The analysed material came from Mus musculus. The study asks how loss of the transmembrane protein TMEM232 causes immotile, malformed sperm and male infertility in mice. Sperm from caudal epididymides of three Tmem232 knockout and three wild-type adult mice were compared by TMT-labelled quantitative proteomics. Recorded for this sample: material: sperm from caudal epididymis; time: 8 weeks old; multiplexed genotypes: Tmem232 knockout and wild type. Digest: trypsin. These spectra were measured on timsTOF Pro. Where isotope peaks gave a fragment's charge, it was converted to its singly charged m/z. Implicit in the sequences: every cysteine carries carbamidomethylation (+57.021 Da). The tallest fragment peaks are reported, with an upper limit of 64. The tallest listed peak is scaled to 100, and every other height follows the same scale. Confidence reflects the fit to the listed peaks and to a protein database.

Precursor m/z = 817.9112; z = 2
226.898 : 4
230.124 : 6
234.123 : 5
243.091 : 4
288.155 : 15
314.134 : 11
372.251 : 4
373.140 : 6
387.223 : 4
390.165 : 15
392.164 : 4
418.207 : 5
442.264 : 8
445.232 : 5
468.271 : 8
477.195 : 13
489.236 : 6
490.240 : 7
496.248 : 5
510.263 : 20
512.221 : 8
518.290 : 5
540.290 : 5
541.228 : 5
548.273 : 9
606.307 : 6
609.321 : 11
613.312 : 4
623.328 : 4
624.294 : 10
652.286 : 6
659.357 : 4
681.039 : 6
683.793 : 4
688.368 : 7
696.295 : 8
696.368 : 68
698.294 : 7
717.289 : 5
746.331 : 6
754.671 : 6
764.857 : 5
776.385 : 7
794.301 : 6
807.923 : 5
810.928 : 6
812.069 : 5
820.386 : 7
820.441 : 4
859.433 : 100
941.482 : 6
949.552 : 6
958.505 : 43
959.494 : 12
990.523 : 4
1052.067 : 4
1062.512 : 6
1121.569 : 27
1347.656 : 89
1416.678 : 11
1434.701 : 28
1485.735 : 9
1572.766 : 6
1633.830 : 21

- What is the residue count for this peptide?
  It contains 14 residues.

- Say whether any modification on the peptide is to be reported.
  No, none to report.

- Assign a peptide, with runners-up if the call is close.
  {"SLSPEYVYSVSTFR": "very high"}

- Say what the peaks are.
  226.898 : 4 [?]
230.124 : 6 [?]
234.123 : 5 [?]
243.091 : 4 [?]
288.155 : 15 [b3]
314.134 : 11 [internal-SPE]
372.251 : 4 [?]
373.140 : 6 [?]
387.223 : 4 [?]
390.165 : 15 [internal-PEY]
392.164 : 4 [?]
418.207 : 5 [?]
442.264 : 8 [?]
445.232 : 5 [?]
468.271 : 8 [?]
477.195 : 13 [?]
489.236 : 6 [internal-PEYV]
490.240 : 7 [?]
496.248 : 5 [b5-18]
510.263 : 20 [y4]
512.221 : 8 [?]
518.290 : 5 [?]
540.290 : 5 [?]
541.228 : 5 [?]
548.273 : 9 [?]
606.307 : 6 [?]
609.321 : 11 [?]
613.312 : 4 [?]
623.328 : 4 [?]
624.294 : 10 [?]
652.286 : 6 [?]
659.357 : 4 [?]
681.039 : 6 [?]
683.793 : 4 [?]
688.368 : 7 [?]
696.295 : 8 [?]
696.368 : 68 [y6]
698.294 : 7 [?]
717.289 : 5 [?]
746.331 : 6 [?]
754.671 : 6 [?]
764.857 : 5 [?]
776.385 : 7 [b7]
794.301 : 6 [?]
807.923 : 5 [?]
810.928 : 6 [?]
812.069 : 5 [?]
820.386 : 7 [?]
820.441 : 4 [?]
859.433 : 100 [y7]
941.482 : 6 [y8-17]
949.552 : 6 [?]
958.505 : 43 [y8]
959.494 : 12 [?]
990.523 : 4 [?]
1052.067 : 4 [?]
1062.512 : 6 [?]
1121.569 : 27 [y9]
1347.656 : 89 [y11]
1416.678 : 11 [y12-18]
1434.701 : 28 [y12]
1485.735 : 9 [?]
1572.766 : 6 [?]
1633.830 : 21 [?]